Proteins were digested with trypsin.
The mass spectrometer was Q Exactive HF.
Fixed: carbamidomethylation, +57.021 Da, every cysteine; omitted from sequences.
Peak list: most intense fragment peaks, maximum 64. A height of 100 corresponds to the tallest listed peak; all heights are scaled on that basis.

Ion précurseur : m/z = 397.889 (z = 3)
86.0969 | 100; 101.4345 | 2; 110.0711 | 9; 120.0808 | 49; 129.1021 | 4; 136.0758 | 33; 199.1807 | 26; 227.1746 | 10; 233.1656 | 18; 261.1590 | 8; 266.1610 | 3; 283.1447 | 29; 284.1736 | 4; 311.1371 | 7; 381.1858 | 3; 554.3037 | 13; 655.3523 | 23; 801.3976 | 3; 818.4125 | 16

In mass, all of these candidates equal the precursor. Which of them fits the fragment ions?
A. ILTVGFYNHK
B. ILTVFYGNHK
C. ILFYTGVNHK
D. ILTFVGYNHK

Pick C, ILFYTGVNHK.

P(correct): 0.99
Fragment assignments:
- imm. L/I, 86.10
- imm. F, 120.08
- imm. Y, 136.08
- FY-CO internal, 283.14
- a2, 199.18
- y6, 655.35
- LF-CO internal, 233.17
- y7, 818.41
- y5, 554.30
- b2, 227.17
- imm. H, 110.07
- LF internal, 261.16
- FY internal, 311.14
- y1-H2O, 129.10
- y2, 284.17
- y2-H2O, 266.16
- y3-NH3, 381.19
- y7-NH3, 801.40